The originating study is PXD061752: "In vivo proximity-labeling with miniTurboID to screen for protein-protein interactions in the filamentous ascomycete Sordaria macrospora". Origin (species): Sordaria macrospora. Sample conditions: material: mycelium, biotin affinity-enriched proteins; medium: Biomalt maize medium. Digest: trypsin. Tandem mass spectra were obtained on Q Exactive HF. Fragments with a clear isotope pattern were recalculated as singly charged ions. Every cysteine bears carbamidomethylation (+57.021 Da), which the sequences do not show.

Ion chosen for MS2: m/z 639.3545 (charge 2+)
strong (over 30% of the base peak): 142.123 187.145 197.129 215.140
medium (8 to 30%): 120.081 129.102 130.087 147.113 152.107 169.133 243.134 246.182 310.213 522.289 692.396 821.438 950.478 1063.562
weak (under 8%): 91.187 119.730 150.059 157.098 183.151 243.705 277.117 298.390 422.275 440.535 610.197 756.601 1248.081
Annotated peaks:
  147.113 y1
  246.182 y2
  522.289 y4
  692.396 y6
  821.438 y7
  950.478 y8
  1063.562 y9
  215.140 b2
  129.102 y1-H2O
  130.087 y1-NH3
  197.129 b2-H2O
  310.213 b3-H2O
  187.145 a2
  243.134 internal-IE
  277.117 internal-FE
  120.081 F immonium
Suggested sequence: LTIEEGIFEVK, 0.99
Error: +2.3 ppm
Matched intensity: 77%
Backbone bonds with an ion: 7 of 10
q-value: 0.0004
Precursor neutral mass: 1276.694 Da